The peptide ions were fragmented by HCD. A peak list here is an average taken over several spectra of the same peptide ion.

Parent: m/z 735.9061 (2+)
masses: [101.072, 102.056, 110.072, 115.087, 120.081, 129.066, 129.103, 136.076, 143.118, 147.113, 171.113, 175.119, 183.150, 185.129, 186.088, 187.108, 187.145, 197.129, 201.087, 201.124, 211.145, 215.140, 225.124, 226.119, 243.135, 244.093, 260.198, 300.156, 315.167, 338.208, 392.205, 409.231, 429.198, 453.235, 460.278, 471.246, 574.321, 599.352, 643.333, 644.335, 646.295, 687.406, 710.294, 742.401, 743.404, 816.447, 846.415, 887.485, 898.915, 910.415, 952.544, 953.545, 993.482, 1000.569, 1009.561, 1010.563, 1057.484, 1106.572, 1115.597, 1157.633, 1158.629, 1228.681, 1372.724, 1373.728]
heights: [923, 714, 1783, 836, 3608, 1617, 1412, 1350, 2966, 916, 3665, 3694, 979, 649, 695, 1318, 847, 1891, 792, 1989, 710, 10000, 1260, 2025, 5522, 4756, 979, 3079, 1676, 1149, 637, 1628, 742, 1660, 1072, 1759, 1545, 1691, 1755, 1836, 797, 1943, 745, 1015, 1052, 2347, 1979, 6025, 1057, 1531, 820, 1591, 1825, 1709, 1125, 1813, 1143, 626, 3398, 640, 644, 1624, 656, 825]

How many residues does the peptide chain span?
13 residues.

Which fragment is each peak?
{"a(2)": 215.14, "y(8)": 887.49, "b(2)": 243.14, "y(10)": 1115.60, "internal-DIA": 300.16, "y(7)": 816.45, "y(6)": 687.41, "b(4)": 471.25, "y(9)": 1000.57, "b(4)-H2O": 453.24, "y(11)": 1228.68, "y(5)": 574.32, "y(1)-H2O": 129.10, "b(2)-H2O": 225.12, "b(3)-H2O": 338.21, "y(4)": 460.28, "y(2)": 260.20, "y(1)": 147.11, "internal-DIAE": 429.20, "a(1)": 102.06}

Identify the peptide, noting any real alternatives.
EIIDIAELNAELK (99%)

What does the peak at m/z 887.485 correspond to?
Ion y(8) is the peak at m/z 887.485: the last 8 residues (AELNAELK), charge 1+.

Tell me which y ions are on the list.
y1, y2, y4, y5, y6, y7, y8, y9, y10 and y11.

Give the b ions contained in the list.
b2 and b4.